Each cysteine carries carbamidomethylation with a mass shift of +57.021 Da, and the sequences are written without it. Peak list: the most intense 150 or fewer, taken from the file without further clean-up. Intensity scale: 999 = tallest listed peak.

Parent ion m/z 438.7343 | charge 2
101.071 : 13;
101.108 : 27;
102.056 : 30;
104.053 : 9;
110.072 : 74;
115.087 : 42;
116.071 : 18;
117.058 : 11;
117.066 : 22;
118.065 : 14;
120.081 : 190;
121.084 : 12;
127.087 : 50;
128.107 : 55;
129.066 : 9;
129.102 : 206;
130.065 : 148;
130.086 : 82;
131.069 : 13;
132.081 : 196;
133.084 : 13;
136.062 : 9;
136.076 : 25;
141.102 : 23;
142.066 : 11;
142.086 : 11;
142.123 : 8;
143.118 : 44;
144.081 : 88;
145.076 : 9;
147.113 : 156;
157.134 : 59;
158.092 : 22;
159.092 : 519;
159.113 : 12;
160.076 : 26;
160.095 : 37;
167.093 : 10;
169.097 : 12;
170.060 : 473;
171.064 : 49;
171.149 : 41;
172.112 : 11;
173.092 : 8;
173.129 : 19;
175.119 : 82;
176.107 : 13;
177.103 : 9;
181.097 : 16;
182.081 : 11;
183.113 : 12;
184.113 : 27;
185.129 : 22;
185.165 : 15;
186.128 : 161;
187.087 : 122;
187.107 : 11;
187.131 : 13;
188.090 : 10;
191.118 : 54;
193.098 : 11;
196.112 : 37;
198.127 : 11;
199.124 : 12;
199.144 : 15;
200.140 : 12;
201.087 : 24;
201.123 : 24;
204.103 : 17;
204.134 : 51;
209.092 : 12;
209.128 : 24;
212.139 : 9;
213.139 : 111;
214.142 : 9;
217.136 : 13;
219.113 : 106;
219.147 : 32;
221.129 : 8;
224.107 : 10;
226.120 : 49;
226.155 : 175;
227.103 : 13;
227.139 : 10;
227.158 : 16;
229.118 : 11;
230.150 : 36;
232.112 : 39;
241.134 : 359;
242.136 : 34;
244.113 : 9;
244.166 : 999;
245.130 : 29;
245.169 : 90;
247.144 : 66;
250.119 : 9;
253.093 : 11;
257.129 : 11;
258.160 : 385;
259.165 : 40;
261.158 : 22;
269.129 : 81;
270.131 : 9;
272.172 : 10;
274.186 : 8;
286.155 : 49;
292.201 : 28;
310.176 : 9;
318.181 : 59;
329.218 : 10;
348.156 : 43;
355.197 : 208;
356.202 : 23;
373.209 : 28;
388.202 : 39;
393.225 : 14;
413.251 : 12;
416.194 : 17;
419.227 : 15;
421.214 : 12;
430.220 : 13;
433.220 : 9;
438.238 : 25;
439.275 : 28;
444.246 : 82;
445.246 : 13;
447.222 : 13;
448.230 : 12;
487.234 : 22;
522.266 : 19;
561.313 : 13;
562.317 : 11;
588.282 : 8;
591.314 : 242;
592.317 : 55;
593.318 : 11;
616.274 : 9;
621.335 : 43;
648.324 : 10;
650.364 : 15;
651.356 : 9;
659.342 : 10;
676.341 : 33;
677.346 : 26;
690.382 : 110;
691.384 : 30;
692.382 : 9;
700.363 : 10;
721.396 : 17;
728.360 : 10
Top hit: WVFAEPK
ID confidence: 0.99
Mass error: -0.1 ppm
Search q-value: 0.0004
Precursor neutral mass: 875.454 Da
Residues whose order the peaks leave open: none
Fragment matches: 101.108 Imm-K; 102.056 Imm-E; 120.081 Imm-F; 121.084 Imm-F isotope; 129.102 y1-H2O; 130.086 y1-NH3; 147.113 y1; 159.092 Imm-W; 160.095 Imm-W isotope; 173.092 int. AE-CO; 191.118 int. FA-CO; 201.087 int. AE; 209.092 int. EP-H2O; 219.113 int. FA; 219.147 int. VF-CO; 226.155 y2-H2O; 227.103 int. EP; 227.139 y2-NH3; 227.158 y2-H2O isotope; 244.166 y2; 245.169 y2 isotope; 247.144 int. VF; 258.160 a2; 259.165 a2 isotope; 286.155 b2; 318.181 int. VFA; 348.156 int. FAE; 355.197 y3-H2O; 356.202 y3-H2O isotope; 373.209 y3; 430.220 p-NH3++; 433.220 b3; 444.246 y4; 445.246 y4 isotope; 447.222 int. VFAE; 591.314 y5; 592.317 y5 isotope; 593.318 y5 2nd isotope; 690.382 y6; 691.384 y6 isotope; 692.382 y6 2nd isotope

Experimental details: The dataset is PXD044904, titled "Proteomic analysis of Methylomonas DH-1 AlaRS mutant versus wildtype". The sample is from Methylomonas sp. Sample conditions: strain: DH-1; material: cells; medium: nitrate mineral salts medium with 20% methane. Peptides were generated by digestion with trypsin. Fragmentation was carried out by HCD, with Q Exactive Plus as the instrument.